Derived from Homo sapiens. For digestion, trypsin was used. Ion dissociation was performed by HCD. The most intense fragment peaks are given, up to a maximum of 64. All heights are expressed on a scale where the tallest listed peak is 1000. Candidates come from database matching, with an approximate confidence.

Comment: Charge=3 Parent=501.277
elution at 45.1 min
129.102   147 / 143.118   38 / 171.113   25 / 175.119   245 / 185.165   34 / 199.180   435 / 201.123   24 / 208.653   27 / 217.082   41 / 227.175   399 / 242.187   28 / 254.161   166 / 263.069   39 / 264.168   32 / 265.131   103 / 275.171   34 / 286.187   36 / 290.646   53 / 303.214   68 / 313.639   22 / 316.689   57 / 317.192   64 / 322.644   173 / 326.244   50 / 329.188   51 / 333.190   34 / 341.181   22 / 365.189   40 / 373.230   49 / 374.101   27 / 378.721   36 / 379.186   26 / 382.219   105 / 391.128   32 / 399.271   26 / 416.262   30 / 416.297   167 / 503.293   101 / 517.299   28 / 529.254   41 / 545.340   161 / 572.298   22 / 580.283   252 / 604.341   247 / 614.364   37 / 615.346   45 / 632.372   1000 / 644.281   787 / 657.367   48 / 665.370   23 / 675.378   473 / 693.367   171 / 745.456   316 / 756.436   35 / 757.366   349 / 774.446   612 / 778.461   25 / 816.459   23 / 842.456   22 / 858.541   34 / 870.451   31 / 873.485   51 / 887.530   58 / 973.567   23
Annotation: 175.12 is y1+ | 199.18 is internal LI-CO | 201.12 is internal IS | 208.65 is y3++ | 217.08 is internal SE | 227.18 is internal LI | 242.19 is internal LK | 254.16 is b2+ | 263.07 is internal M[+15.9949]D | 264.17 is y4-H2O++ | 265.13 is b4++ | 286.19 is y2-NH3+ | 303.21 is y2+ | 313.64 is b5-H2O++ | 316.69 is y5++ | 322.64 is b5++ | 365.19 is b3-NH3+ | 373.23 is y6++ | 379.19 is b6++ | 382.22 is b3+ | 391.13 is internal QM[+15.9949]D | 399.27 is y3-NH3+ | 416.30 is y3+ | 529.25 is b4+ | 545.34 is y4+ | 580.28 is b5-CH4SO+ | 614.36 is y5-H2O+ | 615.35 is y5-NH3+ | 632.37 is y5+ | 644.28 is b5+ | 693.37 is b6-CH4SO+ | 745.46 is y6+ | 757.37 is b6+ | 842.46 is a7+ | 858.54 is y7+ | 870.45 is b7+ | 973.57 is y8+
Candidate peptides: {"RPQM[+15.9949]DLISELKR": "99%"}
PTMs: oxidation on M4 | Chemical formula: C63H112N20O20S | Calculated mass: 1500.8082 Da | Backbone bonds with an ion: 10 of 11 | Protein match: Formin-like protein 1 (FMNL1, O95466) | Position in protein: 1037-1048 | Taxon: Homo sapiens | Observed mass: 1500.809 Da | Order not shown by the fragments: R1-P2